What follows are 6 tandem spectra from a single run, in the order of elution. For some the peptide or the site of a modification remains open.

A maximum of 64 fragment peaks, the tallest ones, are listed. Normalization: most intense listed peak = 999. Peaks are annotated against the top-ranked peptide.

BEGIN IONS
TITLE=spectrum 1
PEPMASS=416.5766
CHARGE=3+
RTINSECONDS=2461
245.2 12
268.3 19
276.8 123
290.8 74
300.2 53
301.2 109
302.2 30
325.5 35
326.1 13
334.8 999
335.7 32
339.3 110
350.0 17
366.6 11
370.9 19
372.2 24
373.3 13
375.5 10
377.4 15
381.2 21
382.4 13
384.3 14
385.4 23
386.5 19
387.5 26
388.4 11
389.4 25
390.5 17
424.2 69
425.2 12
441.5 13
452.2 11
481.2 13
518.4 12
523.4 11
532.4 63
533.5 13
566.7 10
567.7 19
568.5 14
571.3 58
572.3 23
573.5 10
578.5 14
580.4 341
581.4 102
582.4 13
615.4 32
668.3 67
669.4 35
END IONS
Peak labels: 290.8: b6++ | 334.8: y6++ | 339.3: b7++ | 424.2: y4 | 425.2: y4 isotope | 532.4: y10++ | 571.3: y5 | 572.3: y5 isotope | 580.4: b6 | 581.4: b6 isotope | 668.3: y6 | 669.4: y6 isotope
Interpretation: LAKPAVPFGGKY [0.99]

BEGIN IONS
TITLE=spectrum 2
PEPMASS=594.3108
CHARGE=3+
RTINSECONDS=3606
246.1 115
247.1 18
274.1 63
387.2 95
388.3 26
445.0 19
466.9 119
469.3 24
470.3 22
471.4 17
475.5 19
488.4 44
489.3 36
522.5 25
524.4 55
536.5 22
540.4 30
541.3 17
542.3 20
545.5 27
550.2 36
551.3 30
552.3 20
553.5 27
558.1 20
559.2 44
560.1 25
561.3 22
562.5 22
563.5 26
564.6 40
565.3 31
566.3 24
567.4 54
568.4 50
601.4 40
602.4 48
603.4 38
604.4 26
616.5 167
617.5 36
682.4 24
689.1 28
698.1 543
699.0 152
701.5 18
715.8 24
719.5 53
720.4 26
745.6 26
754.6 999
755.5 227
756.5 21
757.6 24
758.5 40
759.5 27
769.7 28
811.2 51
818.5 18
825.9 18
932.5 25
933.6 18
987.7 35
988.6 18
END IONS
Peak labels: 246.1: a2 | 274.1: b2 | 387.2: b3 | 388.3: b3 isotope | 466.9: y9++ | 524.4: y10++ | 550.2: b4 | 616.5: y12++ | 698.1: y13++ | 719.5: y6 | 720.4: y6 isotope | 754.6: y14++ | 932.5: y9 | 933.6: y9 isotope
Interpretation: C[Carbamidomethyl]LLYALN[Deamidated]GGVDEVTKK [0.98]

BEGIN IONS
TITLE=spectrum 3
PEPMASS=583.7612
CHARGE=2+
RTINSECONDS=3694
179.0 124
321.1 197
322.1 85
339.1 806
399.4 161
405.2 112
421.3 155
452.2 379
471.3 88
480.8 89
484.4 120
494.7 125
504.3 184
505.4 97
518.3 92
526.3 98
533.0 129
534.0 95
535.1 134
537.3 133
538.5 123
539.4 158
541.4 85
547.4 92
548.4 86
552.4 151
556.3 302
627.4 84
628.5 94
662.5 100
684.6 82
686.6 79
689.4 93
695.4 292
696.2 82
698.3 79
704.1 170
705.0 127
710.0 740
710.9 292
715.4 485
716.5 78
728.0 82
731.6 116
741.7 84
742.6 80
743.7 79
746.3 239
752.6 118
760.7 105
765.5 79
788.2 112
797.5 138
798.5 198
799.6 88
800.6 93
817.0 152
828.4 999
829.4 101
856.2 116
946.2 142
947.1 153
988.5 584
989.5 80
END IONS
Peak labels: 179.0: y1 | 321.1: y2-H2O | 339.1: y2 | 421.3: b4 | 452.2: y3 | 556.3: a5 | 698.3: b6-NH3 | 715.4: b6 | 716.5: b6 isotope | 746.3: y5 | 828.4: b7 | 829.4: b7 isotope | 988.5: b8 | 989.5: b8 isotope
Interpretation: GHLLYMLC[Carbamidomethyl]C[Carbamidomethyl] [0.98]

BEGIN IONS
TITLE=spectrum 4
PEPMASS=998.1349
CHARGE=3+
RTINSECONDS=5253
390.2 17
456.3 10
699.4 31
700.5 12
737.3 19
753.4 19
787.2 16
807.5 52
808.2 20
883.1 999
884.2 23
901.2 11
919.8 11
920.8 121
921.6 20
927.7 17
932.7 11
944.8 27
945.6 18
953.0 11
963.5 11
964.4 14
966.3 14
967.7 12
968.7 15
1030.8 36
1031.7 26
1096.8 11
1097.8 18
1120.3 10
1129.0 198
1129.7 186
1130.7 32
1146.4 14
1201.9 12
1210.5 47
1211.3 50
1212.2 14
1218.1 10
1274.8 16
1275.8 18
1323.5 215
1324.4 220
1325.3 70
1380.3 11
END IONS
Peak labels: 883.1: b30+++ | 920.8: b32+++ | 1210.5: b28++ | 1323.5: b30++
Interpretation: SGGGGGGRFSGGGFC[Carbamidomethyl]GSSGGGFGSKSLVNLGGGR as its M+1 isotope [0.60]

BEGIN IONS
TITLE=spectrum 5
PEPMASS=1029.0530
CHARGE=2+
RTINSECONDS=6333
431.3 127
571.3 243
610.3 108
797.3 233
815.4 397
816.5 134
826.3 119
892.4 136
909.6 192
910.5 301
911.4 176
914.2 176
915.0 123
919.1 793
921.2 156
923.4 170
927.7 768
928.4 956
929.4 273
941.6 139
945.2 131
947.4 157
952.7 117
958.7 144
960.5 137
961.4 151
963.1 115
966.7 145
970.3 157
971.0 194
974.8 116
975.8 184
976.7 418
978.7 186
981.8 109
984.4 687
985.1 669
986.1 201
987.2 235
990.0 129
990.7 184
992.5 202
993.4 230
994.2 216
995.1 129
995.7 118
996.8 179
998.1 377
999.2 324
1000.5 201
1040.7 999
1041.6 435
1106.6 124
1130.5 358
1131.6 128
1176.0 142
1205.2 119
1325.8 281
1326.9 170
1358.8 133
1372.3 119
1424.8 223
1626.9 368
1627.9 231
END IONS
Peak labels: 431.3: b4 | 571.3: a6 | 797.3: b8-NH3 | 909.6: b9-H2O | 910.5: b9-NH3 | 911.4: b9-NH3 isotope | 927.7: b9 | 1040.7: b10 | 1041.6: b10 isotope | 1130.5: y10 | 1131.6: y10 isotope | 1626.9: y15 | 1627.9: y15 isotope
Interpretation: GFLLPASQIIPTAEETWLA [0.30]

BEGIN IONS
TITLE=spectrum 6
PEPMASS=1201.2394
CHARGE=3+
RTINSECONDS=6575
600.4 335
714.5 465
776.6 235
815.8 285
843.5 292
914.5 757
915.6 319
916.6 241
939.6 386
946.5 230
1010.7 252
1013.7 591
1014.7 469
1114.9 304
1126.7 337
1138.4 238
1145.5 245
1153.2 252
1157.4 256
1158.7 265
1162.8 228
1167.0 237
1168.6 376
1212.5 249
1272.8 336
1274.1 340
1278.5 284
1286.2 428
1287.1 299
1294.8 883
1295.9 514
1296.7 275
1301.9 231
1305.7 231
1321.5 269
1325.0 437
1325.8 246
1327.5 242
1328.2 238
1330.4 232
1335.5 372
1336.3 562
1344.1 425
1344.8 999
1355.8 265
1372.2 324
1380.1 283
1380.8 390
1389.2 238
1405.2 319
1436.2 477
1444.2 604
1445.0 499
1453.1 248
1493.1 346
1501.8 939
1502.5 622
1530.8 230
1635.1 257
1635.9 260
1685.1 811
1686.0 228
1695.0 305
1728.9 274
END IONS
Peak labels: 600.4: y6 | 714.5: y7 | 843.5: y8 | 914.5: y9 | 915.6: y9 isotope | 1010.7: y18++ | 1013.7: y10 | 1014.7: y10 isotope | 1126.7: y11 | 1294.8: b22++ | 1305.7: b12-H2O | 1344.1: b23++ | 1355.8: y13 | 1380.1: b24++ | 1444.2: b25++ | 1635.1: b29++
Interpretation: GTNFNFGAYHTLEEIYQEMDNLVAENPGLVSK as its M+1 isotope [0.75]

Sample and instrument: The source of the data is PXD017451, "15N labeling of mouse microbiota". The study follows the in vivo turnover of gut microbiota proteins in mice by feeding a 15N-labelled diet and collecting stool over 10 time points. Heavy-labelled samples were mixed 1:1 with an unlabelled day 0 reference and analysed by metaproteomics with protein stable isotope probing. Recorded for this sample: organism: Mus musculus gut microbiota; material: stool; treatment: 15N-labelled diet; mixture: labelled sample plus unlabelled day 0 reference. Proteins were proteolysed with trypsin. Instrument = LTQ Orbitrap Elite; fragmentation = CID. Fragment tolerance: 0.5 m/z.